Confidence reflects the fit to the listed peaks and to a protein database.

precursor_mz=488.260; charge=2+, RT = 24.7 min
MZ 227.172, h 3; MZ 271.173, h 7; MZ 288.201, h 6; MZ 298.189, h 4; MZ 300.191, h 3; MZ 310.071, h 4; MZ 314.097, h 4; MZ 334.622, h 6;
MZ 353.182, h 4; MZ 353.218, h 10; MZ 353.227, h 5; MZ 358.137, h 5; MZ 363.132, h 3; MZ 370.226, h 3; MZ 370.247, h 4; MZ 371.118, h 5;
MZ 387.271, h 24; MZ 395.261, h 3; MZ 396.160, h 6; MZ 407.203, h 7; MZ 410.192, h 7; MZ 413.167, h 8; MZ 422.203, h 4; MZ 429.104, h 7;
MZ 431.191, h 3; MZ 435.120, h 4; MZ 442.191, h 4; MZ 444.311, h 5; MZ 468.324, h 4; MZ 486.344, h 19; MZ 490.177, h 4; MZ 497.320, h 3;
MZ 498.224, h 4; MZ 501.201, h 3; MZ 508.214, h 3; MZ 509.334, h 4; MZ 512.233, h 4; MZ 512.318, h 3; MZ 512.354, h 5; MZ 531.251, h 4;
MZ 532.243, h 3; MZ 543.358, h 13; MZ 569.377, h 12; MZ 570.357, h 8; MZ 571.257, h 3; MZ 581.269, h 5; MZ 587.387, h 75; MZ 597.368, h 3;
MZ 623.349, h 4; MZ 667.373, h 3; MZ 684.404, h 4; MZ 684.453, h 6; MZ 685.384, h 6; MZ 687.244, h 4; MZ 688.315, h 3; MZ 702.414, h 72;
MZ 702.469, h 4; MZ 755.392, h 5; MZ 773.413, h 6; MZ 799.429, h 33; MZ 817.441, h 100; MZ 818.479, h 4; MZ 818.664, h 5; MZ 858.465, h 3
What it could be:
1. GTDDTVVLR 99%
Theoretical neutral mass: 974.5033 Da; Cleavages seen: 6 of 8; Order not shown by the fragments: G1-T2, L8-R9
Ions assigned: y2 288.201 | y3 387.271 | y4 486.344 | y5 587.387 | y6 702.414 | y7 817.441 | b5 490.177 | b7 688.315 | y2-NH3 271.173 | y3-NH3 370.247 | y5-H2O 569.377 | y5-NH3 570.357 | y6-H2O 684.404 | y6-NH3 685.384 | y7-H2O 799.429 | b4-H2O 371.118 | int(TVV) 300.191

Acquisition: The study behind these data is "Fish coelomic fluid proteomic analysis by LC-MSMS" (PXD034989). The study characterises the proteome of rainbow trout coelomic fluid and looks for proteins that explain why salmonid eggs stay viable after ovulation. Coelomic fluid from three salmonid species was compared with ovarian fluid from non-salmonid fishes. Rainbow trout coelomic fluid was also fractionated by gel filtration and anion exchange, and the fractions that preserved egg viability were analysed. The proteins had been digested by trypsin. Data were collected on timsTOF Pro.